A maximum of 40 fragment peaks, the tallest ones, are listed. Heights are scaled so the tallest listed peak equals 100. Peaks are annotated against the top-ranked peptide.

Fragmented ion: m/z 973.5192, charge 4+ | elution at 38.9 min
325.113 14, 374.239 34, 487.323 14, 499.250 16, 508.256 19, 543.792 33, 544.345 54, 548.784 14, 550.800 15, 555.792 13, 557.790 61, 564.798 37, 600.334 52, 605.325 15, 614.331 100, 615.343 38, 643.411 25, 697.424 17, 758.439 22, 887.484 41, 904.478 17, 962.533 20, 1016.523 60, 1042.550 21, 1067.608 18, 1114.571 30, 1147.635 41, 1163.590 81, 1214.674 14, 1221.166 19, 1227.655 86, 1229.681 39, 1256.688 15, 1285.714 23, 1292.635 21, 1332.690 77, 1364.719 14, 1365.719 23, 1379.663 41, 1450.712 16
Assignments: 374.239 is y3+ | 487.323 is y4+ | 499.250 is b8-H2O++ | 508.256 is b8++ | 544.345 is y5+ | 548.784 is b9-H2O++ | 557.790 is b9++ | 605.325 is b10-H2O++ | 614.331 is b10++ | 643.411 is y6+ | 758.439 is y7+ | 887.484 is y8+ | 962.533 is b17++ | 1016.523 is y9+ | 1114.571 is b9+ | 1147.635 is b21++ | 1163.590 is y10+ | 1221.166 is b22++ | 1227.655 is b10+ | 1256.688 is b23++ | 1292.635 is y11+ | 1332.690 is y25++ | 1364.719 is b25++ | 1379.663 is y12+ | 1450.712 is y13+
Peptide candidates: {"REEKEETLVIPSTGIKLPSSVFASEFEEDVGLLNK": "good, 90%"}
Calculated mass: 3890.0201 Da | Cleavages seen: 16 of 34 | From protein: Protein LTV1 homolog (LTV1, Q96GA3) | Residues: 93-127 | Protein's organism: Homo sapiens | Observed mass: 3890.048 Da | Order not shown by the fragments: R1-L8, P11-L17, P18-V21, L33-K35

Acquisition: organism=Homo sapiens. Sample conditions: strain: HEK293T; material: cells. Protein digestion was performed with trypsin. Fragmentation used: HCD.